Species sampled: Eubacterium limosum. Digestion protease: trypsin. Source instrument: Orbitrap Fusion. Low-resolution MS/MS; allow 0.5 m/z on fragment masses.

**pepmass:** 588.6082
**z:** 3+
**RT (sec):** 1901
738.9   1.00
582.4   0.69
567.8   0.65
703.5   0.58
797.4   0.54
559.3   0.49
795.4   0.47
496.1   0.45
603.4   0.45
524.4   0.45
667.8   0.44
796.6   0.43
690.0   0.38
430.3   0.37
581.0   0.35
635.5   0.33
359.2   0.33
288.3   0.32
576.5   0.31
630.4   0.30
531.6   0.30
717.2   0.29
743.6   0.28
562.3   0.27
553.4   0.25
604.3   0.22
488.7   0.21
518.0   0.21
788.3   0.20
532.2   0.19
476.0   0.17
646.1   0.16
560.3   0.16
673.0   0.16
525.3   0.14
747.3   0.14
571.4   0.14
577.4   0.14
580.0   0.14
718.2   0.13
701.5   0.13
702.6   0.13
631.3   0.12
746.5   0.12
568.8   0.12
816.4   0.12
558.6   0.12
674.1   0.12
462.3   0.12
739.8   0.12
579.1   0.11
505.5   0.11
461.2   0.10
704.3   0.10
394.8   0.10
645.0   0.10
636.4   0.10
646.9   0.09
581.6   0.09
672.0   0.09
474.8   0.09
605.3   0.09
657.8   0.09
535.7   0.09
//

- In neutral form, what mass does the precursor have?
  (m/z − 1.00728) × 3 = 1762.803 Da.

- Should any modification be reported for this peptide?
  Yes. Modification list: oxidation on M3 and carbamidomethylation on C8.

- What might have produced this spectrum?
  DNM[+15.9949]VQIAC[+57.0215]DAAEAAIR
Conf.: 0.99

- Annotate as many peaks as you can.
  288.3 is y2; 359.2 is y3; 430.3 is y4; 559.3 is y5; 630.4 is y6; 701.5 is y7; 488.7 is y9 2+; 524.4 is y10 2+; 581.0 is y11 2+; 645.0 is y12 2+; 717.2 is b6; 788.3 is b7; 474.8 is b8 2+; 532.2 is b9 2+; 567.8 is b10 2+; 603.4 is b11 2+; 667.8 is b12 2+; 703.5 is b13 2+; 738.9 is b14 2+; 795.4 is b15 2+; 560.3 is y5 isotope; 631.3 is y6 isotope; 718.2 is b6 isotope